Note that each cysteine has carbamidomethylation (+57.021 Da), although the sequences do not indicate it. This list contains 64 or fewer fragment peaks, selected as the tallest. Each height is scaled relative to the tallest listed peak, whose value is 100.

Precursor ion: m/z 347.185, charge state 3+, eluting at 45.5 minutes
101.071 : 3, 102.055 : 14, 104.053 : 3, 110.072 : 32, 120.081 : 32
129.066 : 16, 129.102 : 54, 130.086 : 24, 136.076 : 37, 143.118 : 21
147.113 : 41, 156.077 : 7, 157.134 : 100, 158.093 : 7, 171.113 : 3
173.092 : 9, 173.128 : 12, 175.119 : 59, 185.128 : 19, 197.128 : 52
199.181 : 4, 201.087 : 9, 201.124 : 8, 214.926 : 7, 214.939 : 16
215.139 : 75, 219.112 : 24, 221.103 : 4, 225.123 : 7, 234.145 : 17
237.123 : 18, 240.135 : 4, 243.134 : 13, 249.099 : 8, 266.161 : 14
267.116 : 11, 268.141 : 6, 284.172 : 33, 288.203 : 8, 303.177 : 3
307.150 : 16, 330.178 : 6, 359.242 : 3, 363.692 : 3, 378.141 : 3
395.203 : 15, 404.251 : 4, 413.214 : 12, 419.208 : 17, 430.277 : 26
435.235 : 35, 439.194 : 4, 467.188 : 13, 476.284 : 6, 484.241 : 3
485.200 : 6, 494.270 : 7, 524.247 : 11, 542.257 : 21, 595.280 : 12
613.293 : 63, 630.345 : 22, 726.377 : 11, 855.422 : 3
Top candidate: AIEIAEEHK, probability 0.99
Mods: none | Monoisotopic mass: 1038.5346 Da | Matched intensity: 46% | Bonds covered: 7 of 8 | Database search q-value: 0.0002 | Neutral mass: 1038.533 Da | Residues the ladder does not order: A1-I2
Peak identities:
147.113 → y1
284.172 → y2
413.214 → y3
542.257 → y4
613.293 → y5
307.150 → y5++
726.377 → y6
363.692 → y6++
855.422 → y7
185.128 → b2
129.102 → y1-H2O
130.086 → y1-NH3
266.161 → y2-H2O
395.203 → y3-H2O
524.247 → y4-H2O
595.280 → y5-H2O
419.208 → y7-H2O++
157.134 → a2
467.188 → internal AEEH
102.055 → imm. E
110.072 → imm. H

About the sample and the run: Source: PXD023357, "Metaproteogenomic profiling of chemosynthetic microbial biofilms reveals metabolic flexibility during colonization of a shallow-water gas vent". Experimental condition: organism: microbial mat metagenome (Epsilon- and Gammaproteobacteria); material: filamentous microbial biofilm; setting: shallow-water marine gas vent, about 3 m depth; extract: total protein, Laemmli buffer and urea, in-gel trypsin digest; method: label-free nanoLC-MS/MS, C18, Q Exactive HF, data-dependent acquisition. Proteins were digested with trypsin.